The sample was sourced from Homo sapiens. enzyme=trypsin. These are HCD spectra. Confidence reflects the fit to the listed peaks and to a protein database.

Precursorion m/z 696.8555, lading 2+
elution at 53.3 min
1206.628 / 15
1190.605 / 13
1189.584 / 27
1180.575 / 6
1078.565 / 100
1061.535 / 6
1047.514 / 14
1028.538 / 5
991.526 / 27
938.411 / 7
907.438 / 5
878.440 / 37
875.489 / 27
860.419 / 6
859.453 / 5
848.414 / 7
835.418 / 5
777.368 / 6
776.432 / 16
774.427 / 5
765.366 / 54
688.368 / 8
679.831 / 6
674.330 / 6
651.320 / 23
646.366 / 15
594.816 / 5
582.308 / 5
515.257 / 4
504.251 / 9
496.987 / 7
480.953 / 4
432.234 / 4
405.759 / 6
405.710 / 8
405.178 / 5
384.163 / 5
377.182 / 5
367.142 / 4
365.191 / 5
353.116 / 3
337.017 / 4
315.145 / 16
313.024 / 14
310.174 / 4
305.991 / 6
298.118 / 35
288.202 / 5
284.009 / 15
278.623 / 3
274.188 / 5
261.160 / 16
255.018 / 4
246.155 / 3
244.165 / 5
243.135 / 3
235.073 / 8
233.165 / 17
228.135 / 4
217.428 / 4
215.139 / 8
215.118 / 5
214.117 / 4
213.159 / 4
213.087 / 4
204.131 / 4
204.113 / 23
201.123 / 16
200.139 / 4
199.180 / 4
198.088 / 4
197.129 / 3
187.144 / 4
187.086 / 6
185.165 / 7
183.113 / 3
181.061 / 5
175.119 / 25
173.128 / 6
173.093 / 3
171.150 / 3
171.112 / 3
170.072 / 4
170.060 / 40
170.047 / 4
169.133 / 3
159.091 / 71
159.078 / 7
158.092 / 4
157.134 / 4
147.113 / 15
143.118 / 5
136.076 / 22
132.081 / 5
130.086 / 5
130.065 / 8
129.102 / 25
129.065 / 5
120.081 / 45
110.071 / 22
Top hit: WQSLLNFNSQR
Confidence: confident
Runners-up: nothing close
PTMs: none | Molecular formula: C62H93N19O18 | Theoretical neutral mass: 1391.6946 Da | Error: +1.3 ppm | Explained intensity: 47% | Backbone bonds with an ion: 8 of 10 | Source protein: Helicase SRCAP (SRCAP, Q6ZRS2) | Taxon: Homo sapiens
What each peak is:
120.08: imm(F)
158.09: y1-NH3
159.09: imm(W)
173.13: int(SL-CO)
175.12: y1
183.11: int(SL-H2O)
200.14: int(LN-CO)
201.12: int(SL)
228.14: int(LN)
298.12: b2-NH3
315.15: b2
384.16: b3-H2O
504.25: y4
515.26: b4
594.82: y10-H2O^2+
651.32: y5
765.37: y6
878.44: y7
991.53: y8
1061.54: y9-NH3
1078.57: y9
1189.58: y10-NH3
1206.63: y10